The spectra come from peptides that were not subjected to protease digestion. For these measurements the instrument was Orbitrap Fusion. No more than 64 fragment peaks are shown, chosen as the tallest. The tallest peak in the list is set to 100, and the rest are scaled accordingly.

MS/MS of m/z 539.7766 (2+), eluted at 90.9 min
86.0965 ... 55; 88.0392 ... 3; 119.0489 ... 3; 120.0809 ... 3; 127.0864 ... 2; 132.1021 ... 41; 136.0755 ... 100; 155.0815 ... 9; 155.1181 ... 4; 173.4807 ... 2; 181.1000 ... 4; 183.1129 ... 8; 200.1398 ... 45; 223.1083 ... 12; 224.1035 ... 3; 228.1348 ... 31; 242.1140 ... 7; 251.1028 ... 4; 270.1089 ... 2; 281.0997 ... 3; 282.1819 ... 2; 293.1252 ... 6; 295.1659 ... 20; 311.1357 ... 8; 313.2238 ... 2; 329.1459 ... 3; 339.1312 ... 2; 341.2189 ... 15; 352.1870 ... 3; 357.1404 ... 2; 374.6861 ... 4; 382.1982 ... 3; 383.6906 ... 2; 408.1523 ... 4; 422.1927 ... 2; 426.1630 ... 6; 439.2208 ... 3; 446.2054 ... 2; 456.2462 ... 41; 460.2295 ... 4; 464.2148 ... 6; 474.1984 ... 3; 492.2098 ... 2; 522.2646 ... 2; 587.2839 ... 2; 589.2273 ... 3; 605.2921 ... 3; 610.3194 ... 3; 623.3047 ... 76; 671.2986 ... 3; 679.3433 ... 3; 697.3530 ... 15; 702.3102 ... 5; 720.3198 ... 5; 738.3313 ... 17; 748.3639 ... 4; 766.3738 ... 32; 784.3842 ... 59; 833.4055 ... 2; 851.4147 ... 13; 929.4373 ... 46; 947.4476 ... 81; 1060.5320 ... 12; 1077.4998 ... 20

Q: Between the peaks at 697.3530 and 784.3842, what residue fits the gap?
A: A difference of 87.0312 is observed; it matches serine (S), residue mass 87.0320.

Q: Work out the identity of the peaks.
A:
mz,ion
132.1021,y1 +L
295.1659,y2 +Y
382.1982,y3 +S
623.3047,y6 +PGS
738.3313,y7 +D
851.4147,y8 +L
228.1348,b2 +NL
341.2189,b3 +L
456.2462,b4 +D
610.3194,b6 +PG
697.3530,b7 +S
784.3842,b8 +S
947.4476,b9 +Y
605.2921,y6-H2O
720.3198,y7-H2O
833.4055,y8-H2O
439.2208,b4-NH3
679.3433,b7-H2O
766.3738,b8-H2O
929.4373,b9-H2O
200.1398,a2
313.2238,a3
127.0864,internal PG-CO
155.0815,internal PG
223.1083,internal SY-CO
224.1035,internal PGS-H2O
242.1140,internal PGS
251.1028,internal SY
270.1089,internal DPG
329.1459,internal PGSS
357.1404,internal DPGS
492.2098,internal PGSSY
86.0965,immonium L/I
88.0392,immonium D
136.0755,immonium Y

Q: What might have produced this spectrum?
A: NLLDPGSSYL (prob. 0.99)

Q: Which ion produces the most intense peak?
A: At m/z 136.0755 the ion is immonium Y, which denotes the immonium ion of tyrosine.

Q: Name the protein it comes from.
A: PRKC apoptosis WT1 regulator protein (PAWR, Q96IZ0), residues 205 to 214.

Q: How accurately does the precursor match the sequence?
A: The computed m/z is 539.7744; the error is therefore +4.1 ppm.